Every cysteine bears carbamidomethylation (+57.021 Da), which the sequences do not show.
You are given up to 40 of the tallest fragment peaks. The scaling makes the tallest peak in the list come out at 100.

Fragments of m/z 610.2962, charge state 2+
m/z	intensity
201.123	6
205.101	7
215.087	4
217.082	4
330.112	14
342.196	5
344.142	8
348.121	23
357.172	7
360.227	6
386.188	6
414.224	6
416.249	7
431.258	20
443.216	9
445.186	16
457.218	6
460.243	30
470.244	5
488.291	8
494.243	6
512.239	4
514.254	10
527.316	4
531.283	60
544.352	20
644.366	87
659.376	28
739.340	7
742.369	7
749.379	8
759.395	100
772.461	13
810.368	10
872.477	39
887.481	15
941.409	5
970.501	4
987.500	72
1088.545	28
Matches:
1. MTDLDLAGK[Succinyl]R (very likely)
Formula: C50H86N14O19S
Precursor mass error: -11.1 ppm
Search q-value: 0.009
Precursor neutral mass: 1218.578 Da
Stretches of unproven order: G8-R10
Assignments: 205.101 a(2), 215.087 b(2)-H2O, 330.112 b(3)-H2O, 342.196 internal-LDL, 344.142 internal-DLD, 348.121 b(3), 357.172 internal-AGK[Succinyl], 443.216 y(3)-NH3, 445.186 internal-TDLD, 460.243 y(3), 514.254 y(4)-NH3, 531.283 y(4), 644.366 y(5), 742.369 y(6)-NH3, 759.395 y(6), 872.477 y(7), 987.500 y(8), 1088.545 y(9)

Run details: Enzyme used for proteolysis: trypsin.